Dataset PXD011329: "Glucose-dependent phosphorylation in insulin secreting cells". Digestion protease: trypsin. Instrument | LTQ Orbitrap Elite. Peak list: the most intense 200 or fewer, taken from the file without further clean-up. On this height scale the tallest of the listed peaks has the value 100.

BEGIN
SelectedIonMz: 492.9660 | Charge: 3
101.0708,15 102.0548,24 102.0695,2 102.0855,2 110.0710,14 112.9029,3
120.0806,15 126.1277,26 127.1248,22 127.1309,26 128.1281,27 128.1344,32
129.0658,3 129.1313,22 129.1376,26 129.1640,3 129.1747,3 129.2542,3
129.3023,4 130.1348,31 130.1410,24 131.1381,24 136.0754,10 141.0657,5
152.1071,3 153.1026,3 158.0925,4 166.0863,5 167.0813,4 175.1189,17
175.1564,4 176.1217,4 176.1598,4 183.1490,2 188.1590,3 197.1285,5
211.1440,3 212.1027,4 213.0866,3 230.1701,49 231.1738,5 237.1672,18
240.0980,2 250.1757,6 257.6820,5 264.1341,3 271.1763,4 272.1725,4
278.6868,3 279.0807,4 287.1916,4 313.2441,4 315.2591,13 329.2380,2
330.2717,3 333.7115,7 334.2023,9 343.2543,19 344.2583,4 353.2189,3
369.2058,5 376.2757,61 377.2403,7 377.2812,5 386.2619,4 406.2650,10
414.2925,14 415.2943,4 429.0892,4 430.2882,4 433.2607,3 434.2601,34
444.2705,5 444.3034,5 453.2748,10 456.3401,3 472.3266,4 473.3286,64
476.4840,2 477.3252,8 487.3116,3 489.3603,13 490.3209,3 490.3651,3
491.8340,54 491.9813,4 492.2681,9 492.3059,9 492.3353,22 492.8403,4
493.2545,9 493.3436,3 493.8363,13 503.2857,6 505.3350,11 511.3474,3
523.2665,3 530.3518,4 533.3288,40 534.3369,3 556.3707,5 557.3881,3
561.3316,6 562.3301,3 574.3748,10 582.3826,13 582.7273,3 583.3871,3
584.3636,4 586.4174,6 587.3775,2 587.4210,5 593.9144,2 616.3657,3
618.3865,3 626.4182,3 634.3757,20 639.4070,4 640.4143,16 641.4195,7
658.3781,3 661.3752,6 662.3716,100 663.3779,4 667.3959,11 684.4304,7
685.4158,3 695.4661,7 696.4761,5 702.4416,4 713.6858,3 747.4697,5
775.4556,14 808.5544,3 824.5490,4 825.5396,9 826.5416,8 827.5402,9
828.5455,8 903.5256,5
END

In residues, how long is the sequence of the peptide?
It has 9 residues.

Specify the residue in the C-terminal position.
Lysine, written K.

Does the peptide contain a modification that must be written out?
Yes, it has a TMT 6/10/11-plex tag on the N-terminus and a TMT 6/10/11-plex tag on K9.

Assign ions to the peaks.
ion	m/z
immonium Q	101.0708
immonium E	102.0548
immonium F	120.0806
tag reporter	126.1277
tag reporter	127.1248
tag reporter	127.1309
tag reporter	128.1281
tag reporter	128.1344
tag reporter	129.1313
tag reporter	129.1376
tag reporter	130.1348
tag reporter	130.1410
tag reporter	131.1381
cleaved tag	230.1701
cleaved tag isotope	231.1738
y2^2	237.1672
y3-H2O^2	278.6868
b1	287.1916
y1	376.2757
y1 isotope	377.2812
a2	406.2650
b2	434.2601
y2	473.3286
a3	505.3350
b3	533.3288
b3 isotope	534.3369
y3-H2O	556.3707
y3	574.3748
a4	634.3757
b4	662.3716
b4 isotope	663.3779
y4-H2O	684.4304
y4	702.4416
b5	775.4556

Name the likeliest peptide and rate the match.
[TMT6plex]-GFVEIQTPK[TMT6plex] [high, 99%]

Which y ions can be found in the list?
y1, y2, y3 and y4.